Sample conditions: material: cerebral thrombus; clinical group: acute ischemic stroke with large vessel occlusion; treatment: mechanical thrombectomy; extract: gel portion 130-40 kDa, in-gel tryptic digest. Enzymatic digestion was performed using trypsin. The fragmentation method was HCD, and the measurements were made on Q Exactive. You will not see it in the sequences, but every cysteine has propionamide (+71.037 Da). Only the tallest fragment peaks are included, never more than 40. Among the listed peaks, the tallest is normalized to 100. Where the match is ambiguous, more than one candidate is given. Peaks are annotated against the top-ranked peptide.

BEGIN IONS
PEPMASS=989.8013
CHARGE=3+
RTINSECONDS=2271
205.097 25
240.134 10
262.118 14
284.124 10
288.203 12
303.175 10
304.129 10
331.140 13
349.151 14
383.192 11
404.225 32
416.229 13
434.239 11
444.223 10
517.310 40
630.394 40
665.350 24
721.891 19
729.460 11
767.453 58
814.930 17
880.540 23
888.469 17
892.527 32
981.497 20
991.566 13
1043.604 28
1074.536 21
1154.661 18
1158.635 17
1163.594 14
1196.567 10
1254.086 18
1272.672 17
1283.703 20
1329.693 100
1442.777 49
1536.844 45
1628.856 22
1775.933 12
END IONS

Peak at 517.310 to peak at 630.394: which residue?
The observed gap, 113.084, agrees with the residue mass of leucine or isoleucine (L/I), 113.084.

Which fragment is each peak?
303.175 [y2 +QR], 404.225 [y3 +T], 517.310 [y4 +L], 630.394 [y5 +L], 767.453 [y6 +H], 880.540 [y7 +L], 1043.604 [y8 +Y], 1158.635 [y9 +D], 1272.672 [y10 +N], 1329.693 [y11 +G], 665.350 [y11 2+], 1442.777 [y12 +L], 721.891 [y12 2+], 1628.856 [y13 +W], 814.930 [y13 2+], 1775.933 [y14 +F], 888.469 [y14 2+], 981.497 [y16 2+ +GE], 1074.536 [y18 2+ +GE], 1196.567 [y20 2+ +DE], 205.097 [b2 +GF], 262.118 [b3 +G], 349.151 [b4 +S], 331.140 [b4-H2O], 444.223 [b5-H2O]

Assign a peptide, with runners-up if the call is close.
GFGSLNDEGEGEFWLGNDYLHLLTQR
Probability: 0.99

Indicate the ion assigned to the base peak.
The ion at m/z 1329.693 is y11, corresponding to the last 11 residues (GNDYLHLLTQR), charge 1+.

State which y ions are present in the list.
y2, y3, y4, y5, y6, y7, y8, y9, y10, y11, y12, y13, y14, y16, y18 and y20.